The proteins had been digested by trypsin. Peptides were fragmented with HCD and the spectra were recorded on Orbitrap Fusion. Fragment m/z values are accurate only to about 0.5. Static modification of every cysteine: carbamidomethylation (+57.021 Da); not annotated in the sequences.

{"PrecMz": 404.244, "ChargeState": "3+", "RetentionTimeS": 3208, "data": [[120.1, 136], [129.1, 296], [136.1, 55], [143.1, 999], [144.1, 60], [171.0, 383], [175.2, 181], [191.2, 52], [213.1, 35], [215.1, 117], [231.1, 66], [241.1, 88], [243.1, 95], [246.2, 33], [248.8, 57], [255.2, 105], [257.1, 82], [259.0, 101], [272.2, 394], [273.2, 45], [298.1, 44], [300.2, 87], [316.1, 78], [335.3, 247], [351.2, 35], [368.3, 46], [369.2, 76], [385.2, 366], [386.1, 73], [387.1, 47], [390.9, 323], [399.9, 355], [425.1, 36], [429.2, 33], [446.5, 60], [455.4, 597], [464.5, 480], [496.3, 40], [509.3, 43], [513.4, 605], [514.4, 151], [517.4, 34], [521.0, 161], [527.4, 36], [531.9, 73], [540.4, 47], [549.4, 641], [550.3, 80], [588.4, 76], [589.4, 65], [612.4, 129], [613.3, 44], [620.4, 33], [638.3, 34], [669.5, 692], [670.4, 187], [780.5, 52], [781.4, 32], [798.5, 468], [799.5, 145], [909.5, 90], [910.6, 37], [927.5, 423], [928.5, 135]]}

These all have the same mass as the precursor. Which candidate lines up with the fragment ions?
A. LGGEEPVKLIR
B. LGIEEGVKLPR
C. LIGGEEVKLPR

B; LGIEEGVKLPR. Compare the matched b and y ions: 4 for A, 16 for B and 10 for C.

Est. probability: 0.99
Ions assigned: 143.1: a2, 171.0: b2, 175.2: y1, 255.2: y2-NH3, 257.1: y4++, 272.2: y2, 300.2: b6++, 335.3: y6++, 368.3: y3-NH3, 385.2: y3, 386.1: y3 M+1, 399.9: y7++, 464.5: y8++, 496.3: y4-NH3, 513.4: y4, 514.4: y4 M+1, 521.0: y9++, 549.4: y10++, 612.4: y5, 613.3: y5 M+1, 669.5: y6, 670.4: y6 M+1, 780.5: y7-H2O, 798.5: y7, 799.5: y7 M+1, 909.5: y8-H2O, 910.6: y8-H2O M+1, 927.5: y8, 928.5: y8 M+1